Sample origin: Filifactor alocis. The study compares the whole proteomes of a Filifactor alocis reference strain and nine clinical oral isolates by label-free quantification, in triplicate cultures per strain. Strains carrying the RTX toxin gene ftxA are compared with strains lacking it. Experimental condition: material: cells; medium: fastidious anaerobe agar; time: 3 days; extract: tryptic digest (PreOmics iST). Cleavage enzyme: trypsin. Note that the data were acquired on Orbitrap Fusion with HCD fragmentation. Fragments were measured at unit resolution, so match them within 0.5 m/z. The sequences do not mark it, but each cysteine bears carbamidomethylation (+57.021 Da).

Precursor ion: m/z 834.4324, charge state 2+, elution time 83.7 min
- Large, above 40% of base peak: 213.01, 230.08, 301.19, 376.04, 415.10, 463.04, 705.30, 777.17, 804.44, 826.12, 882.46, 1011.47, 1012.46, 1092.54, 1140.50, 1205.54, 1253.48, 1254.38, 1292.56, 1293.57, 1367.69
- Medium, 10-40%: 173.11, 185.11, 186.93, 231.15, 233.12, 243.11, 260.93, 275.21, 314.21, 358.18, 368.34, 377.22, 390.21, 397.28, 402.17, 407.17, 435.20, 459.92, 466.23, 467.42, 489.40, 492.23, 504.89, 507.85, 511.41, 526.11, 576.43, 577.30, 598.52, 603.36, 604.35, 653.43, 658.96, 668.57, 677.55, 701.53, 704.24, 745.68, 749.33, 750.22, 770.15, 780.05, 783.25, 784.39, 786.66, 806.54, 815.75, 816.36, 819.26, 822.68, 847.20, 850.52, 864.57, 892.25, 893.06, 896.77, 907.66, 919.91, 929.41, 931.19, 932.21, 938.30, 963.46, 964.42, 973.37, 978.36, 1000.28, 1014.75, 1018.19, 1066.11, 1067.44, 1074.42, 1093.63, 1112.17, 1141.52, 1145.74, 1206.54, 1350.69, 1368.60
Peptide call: DPYSLEVDFLVDKK - 99%
Modified residues: none | Error: +2.9 ppm | Share of listed intensity explained: 28% | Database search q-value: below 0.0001 | Residues the ladder does not order: F9-L10
Peak labels: 185.11 a2 | 213.01 b2 | 275.21 y2 | 358.18 b3-H2O | 376.04 b3 | 390.21 y3 | 463.04 b4 | 489.40 y4 | 603.36 y10^2 | 705.30 b6 | 749.33 y6 | 777.17 y13^2 | 804.44 b7 | 864.57 y7 | 963.46 y8 | 964.42 y8 13C | 1092.54 y9 | 1093.63 y9 13C | 1205.54 y10 | 1206.54 y10 13C | 1292.56 y11